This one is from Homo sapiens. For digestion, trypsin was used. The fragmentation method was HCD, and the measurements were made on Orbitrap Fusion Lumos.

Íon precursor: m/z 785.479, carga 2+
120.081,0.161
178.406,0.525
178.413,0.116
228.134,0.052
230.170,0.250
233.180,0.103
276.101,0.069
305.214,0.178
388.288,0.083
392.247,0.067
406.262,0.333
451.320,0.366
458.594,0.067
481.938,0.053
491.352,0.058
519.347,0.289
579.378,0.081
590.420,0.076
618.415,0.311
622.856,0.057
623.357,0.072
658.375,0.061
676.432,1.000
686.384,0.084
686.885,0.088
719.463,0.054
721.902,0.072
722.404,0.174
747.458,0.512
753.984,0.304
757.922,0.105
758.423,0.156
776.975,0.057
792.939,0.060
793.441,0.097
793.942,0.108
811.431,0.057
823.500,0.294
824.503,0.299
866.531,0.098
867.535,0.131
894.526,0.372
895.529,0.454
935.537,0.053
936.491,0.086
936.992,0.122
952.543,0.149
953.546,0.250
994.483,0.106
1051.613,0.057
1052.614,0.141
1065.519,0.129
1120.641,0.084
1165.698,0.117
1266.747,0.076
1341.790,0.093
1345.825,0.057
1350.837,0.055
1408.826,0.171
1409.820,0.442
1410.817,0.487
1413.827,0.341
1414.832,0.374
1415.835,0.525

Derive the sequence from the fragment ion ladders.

The precursor at m/z 785.479, charge 2+, has a neutral mass of 1568.943 Da.

y series, C-terminal residue first, counted from water plus a proton (19.018):
y1 451.320: +432.302 = K(+304.21)
y2 579.378: +128.058 = Q
y3 676.432: +97.054 = P
y4 823.500: +147.068 = F
y5 952.543: +129.043 = E
y6 1051.613: +99.070 = V
From the end of the y ladder to the whole peptide (MH+): 518.34 = a gap consistent with L/I + T, after taking off the terminal +304.21

Reading the b ions from the N-terminus, with a proton (1.007) as the start:
b1 406.262: +405.255 = T with the terminal +304.21
b2 519.347: +113.085 = L/I
b3 618.415: +99.068 = V
b4 747.458: +129.043 = E
b5 894.526: +147.068 = F
The last b ion falls 657.41 short of MH+ minus water, which corresponds to a stretch of undetermined residues

Match: (+304.21)-TLVEFPQK(+304.21), calculated mass 1568.942 Da. These steps cannot tell L from I.

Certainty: 99%
Fragment ions:
676.432	y(3)
747.458	b(4)
894.526	b(5)
451.320	y(1)
406.262	b(1)
618.415	b(3)
824.503	y(4) isotope
823.500	y(4)
519.347	b(2)
305.214	tag ion
120.081	imm(F)
952.543	y(5)
866.531	a(5)
579.378	y(2)
590.420	a(3)
491.352	a(2)
1051.613	y(6)
719.463	a(4)